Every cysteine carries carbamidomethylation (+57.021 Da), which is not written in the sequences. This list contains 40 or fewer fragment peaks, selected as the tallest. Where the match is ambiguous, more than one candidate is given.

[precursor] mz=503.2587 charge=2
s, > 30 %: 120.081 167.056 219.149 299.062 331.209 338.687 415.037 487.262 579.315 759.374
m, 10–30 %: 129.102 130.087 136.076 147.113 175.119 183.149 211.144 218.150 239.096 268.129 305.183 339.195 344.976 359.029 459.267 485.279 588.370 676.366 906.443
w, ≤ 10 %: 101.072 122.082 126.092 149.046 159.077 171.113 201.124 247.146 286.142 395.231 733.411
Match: VFGSQPSQR
Assignment confidence: 0.99
Close rivals: -
Error: -1.1 ppm; Share of listed intensity explained: 22%; Bond coverage: 4 of 8; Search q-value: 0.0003; From protein: VHS domain-containing protein (AXG93_1276s1050, A0A176WGY4); Measured neutral mass: 1004.503 Da; Residues the ladder does not order: G3-Q5, P6-Q8
Peak labels: imm(Q) at 101.07, imm(F) at 120.08, y_1+ at 175.12, a_2+ at 219.15, b_2+ at 247.15, y_4+ at 487.26, y_7+ at 759.37, y_8+ at 906.44

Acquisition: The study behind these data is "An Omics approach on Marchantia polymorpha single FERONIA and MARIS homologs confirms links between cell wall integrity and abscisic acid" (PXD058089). The sample derives from Marchantia polymorpha. Thalli with rhizoids ground, urea/DTT extraction, chloroform-methanol precipitation, trypsin digest; pooled library SCX StageTip fractionation; EASY-nLC 1200 C18 nanoLC, Q Exactive Plus, data-dependent Top15 HCD. Conditions of this sample: run type: fraction series; material: thallus with rhizoids; pooled conditions: Tak-1, Tak-2, Mpfer-1, Mpmri-1; extract: strong cation exchange fractionation; fraction: SCX fraction 6. Proteins were cut into peptides with trypsin. Note that the data were acquired on Q Exactive Plus with HCD fragmentation.